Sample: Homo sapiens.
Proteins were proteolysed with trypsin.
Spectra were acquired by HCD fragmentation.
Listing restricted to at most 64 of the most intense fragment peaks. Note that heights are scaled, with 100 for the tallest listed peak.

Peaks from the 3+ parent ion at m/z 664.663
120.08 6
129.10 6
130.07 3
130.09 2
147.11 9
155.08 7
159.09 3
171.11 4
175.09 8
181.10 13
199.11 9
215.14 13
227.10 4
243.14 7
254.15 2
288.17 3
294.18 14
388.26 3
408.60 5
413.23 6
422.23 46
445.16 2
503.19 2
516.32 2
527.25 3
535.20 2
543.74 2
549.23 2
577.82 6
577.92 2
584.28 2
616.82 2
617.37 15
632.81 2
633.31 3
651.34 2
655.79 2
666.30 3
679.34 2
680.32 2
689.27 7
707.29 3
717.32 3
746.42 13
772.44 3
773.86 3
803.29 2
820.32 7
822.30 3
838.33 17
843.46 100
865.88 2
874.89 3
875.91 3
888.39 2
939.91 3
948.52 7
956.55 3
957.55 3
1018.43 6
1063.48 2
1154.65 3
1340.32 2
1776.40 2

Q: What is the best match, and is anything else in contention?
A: WSNM[Oxidation]ATMPTLPETQAGIK, probability 99%

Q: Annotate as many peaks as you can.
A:
| m/z | ion |
|---|---|
| 843.46 | y8 |
| 422.23 | y8 2+ |
| 838.33 | b7 |
| 617.37 | y6 |
| 746.42 | y7 |
| 181.10 | internal PT-H2O |
| 215.14 | internal TL |
| 199.11 | internal PT |
| 147.11 | y1 |
| 689.27 | b6-H2O |
| 820.32 | b7-H2O |
| 577.82 | y11 2+ |
| 129.10 | y1-H2O |
| 413.23 | y8-H2O 2+ |
| 1018.43 | b9-H2O |
| 171.11 | internal GI |
| 227.10 | internal PE |
| 388.26 | y4 |
| 707.29 | b6 |
| 957.55 | y9 M+1 |
| 956.55 | y9 |
| 159.09 | Imm-W |
| 1154.65 | y11 |
| 527.25 | internal PETQA |
| 130.09 | y1-NH3 |
| 516.32 | y5 |
| 535.20 | b4 |

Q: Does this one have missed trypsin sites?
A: There are none.